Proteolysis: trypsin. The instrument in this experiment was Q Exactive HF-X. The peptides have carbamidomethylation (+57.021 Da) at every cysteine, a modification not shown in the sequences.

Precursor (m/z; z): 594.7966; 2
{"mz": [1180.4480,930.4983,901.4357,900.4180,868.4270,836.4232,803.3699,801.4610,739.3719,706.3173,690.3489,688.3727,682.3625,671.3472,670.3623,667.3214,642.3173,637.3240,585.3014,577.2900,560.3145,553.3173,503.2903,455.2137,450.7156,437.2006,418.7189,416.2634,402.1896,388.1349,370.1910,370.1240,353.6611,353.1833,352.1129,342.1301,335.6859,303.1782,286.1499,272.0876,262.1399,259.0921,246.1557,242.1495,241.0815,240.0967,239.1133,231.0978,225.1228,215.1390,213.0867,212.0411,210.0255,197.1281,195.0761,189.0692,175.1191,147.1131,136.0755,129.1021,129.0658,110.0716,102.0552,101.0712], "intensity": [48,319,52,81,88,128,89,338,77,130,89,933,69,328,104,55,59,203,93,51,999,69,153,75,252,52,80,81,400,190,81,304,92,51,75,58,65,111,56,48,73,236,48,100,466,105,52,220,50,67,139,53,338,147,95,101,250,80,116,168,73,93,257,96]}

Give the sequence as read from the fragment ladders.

Precursor at m/z 594.7966 and 2+, hence neutral mass 1187.579 Da.

Start at 19.018 (water plus a proton) and follow the y series from the C-terminus:
y1 175.1191: +156.1013 = R
y2 303.1782: +128.0591 = Q
y3 416.2634: +113.0852 = L/I
y4 503.2903: +87.0269 = S
y5 560.3145: +57.0242 = G
y6 688.3727: +128.0582 = Q
y7 801.4610: +113.0883 = L/I
y8 930.4983: +129.0373 = E
The gap from the last y ion to the whole peptide (MH+) is 258.09, which corresponds to tentatively E + E

b series | from N-terminus | start H+ (1.007):
b2 259.0921: +258.0848 = tentatively E + E
b3 388.1349: +129.0428 = E

That gives (258.0848 Da)ELQGSLQR; these steps do not settle the rest. Leu and Ile weigh the same, so both are written L.

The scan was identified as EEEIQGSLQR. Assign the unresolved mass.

258.0848 Da is EE, whose residues add up to 258.085.
Calculated mass 1187.578 Da; observed 1187.579 Da.

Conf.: confident
Assignments: y1+ at 175.1191 | y2+ at 303.1782 | y3+ at 416.2634 | y4+ at 503.2903 | y5+ at 560.3145 | y6+ at 688.3727 | y7+ at 801.4610 | y8+ at 930.4983 | b2+ at 259.0921 | b3+ at 388.1349 | y2-NH3+ at 286.1499 | y6-H2O+ at 670.3623 | y6-NH3+ at 671.3472 | y6-H2O++ at 335.6859 | b2-H2O+ at 241.0815 | b3-H2O+ at 370.1240 | a1+ at 102.0552 | a2+ at 231.0978 | internal IQ at 242.1495 | Q immonium at 101.0712